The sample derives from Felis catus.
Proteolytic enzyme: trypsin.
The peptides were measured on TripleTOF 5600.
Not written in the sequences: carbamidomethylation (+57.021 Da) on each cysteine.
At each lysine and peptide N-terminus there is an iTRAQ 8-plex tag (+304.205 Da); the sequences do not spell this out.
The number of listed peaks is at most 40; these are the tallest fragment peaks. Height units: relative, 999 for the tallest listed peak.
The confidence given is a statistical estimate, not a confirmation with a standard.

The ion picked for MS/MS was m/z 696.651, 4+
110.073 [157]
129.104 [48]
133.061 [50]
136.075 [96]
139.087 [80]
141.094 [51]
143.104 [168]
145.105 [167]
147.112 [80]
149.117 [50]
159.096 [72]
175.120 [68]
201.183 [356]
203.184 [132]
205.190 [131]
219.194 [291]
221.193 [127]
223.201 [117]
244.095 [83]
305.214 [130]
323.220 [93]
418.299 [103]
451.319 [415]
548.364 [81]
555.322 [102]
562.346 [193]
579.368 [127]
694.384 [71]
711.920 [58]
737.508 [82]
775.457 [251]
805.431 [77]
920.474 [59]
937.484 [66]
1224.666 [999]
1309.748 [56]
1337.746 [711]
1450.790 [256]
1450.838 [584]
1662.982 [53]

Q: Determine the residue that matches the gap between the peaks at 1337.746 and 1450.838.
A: Measured gap 113.092 versus residue mass 113.084: a match to leucine or isoleucine (L/I).

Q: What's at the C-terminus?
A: Residue: lysine (K).

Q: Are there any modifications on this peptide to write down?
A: No, nothing to report.

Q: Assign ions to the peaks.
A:
* 451.32 = y1
* 579.37 = y2
* 937.48 = y5
* 737.51 = b1
* 555.32 = b4(2+)
* 1224.67 = b5
* 1337.75 = b6
* 1450.84 = b7
* 775.46 = b8(2+)
* 1662.98 = b9
* 562.35 = y2-NH3
* 805.43 = y4-NH3
* 1309.75 = a6
* 305.21 = tag ion

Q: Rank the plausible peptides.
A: KEQDDLLVLLADQDQK
Assignment confidence: 0.99

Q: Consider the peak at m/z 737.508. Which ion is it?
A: m/z: 737.508 | Ion: b1 | Description: the first residue (K), charge 1+

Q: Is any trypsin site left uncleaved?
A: The enzyme failed to cut after K1, giving a count of 1.

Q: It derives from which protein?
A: General vesicular transport factor p115 (USO1, A0ABI7X9N0), residues 916 to 931.